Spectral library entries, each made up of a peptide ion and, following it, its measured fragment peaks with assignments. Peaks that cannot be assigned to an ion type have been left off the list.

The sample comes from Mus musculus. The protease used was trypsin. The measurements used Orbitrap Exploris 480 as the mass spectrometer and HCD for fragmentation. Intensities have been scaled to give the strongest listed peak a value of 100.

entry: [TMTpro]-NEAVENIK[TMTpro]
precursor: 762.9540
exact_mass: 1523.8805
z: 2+
        mz        int        ion
--------------------------------
   244.094          6     int EN
   305.216         34    tag ion
   391.265          5        a1+
   419.259         36        b1+
   451.323         88        y1+
   520.309         20        a2+
   548.304         65        b2+
   564.408         39        y2+
   591.346         19        a3+
   619.341         87        b3+
   661.423          4    y3-NH3+
   678.452         53        y3+
   690.416         19        a4+
   718.410         77        b4+
   753.946          7 precursor-H2O++
   754.442         17 precursor-NH3++
   789.482         10    y4-H2O+
   807.495         61        y4+
   819.460          9        a5+
   847.453         70        b5+
   906.565         26        y5+
   933.502         11        a6+
   943.487          5    b6-H2O+
   944.471          5    b6-NH3+
   961.497        100        b6+
   977.601         26        y6+
  1046.586         10        a7+
  1074.583         51        b7+
  1088.637          4    y7-H2O+
  1106.645         16        y7+
END
Estimated confidence: secure